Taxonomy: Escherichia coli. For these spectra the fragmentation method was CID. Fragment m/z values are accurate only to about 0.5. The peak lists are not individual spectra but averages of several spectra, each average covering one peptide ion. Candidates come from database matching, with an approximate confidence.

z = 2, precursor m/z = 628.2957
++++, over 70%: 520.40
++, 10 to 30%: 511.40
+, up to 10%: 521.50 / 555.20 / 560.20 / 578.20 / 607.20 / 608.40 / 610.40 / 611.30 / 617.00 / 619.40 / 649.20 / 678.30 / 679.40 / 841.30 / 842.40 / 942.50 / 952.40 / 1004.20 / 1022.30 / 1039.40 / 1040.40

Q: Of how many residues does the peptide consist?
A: The peptide has 11 residues.

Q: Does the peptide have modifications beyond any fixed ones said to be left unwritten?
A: Nope.

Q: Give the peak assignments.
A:
* 520.40 = y9++
* 511.40 = y9-H2O++
* 619.40 = p-H2O++
* 678.30 = y6
* 607.20 = y5
* 1039.40 = y9
* 578.20 = b5
* 841.30 = y7
* 560.20 = b5-H2O
* 1040.40 = y9 iso1
* 679.40 = y6 iso1
* 649.20 = b6
* 842.40 = y7 iso1

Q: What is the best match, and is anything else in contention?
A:
1. TDPTYAPFESK, 0.99

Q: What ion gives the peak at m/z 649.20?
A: The ion observed at m/z 649.20 is b6. It represents the first 6 residues (TDPTYA), charge 1+.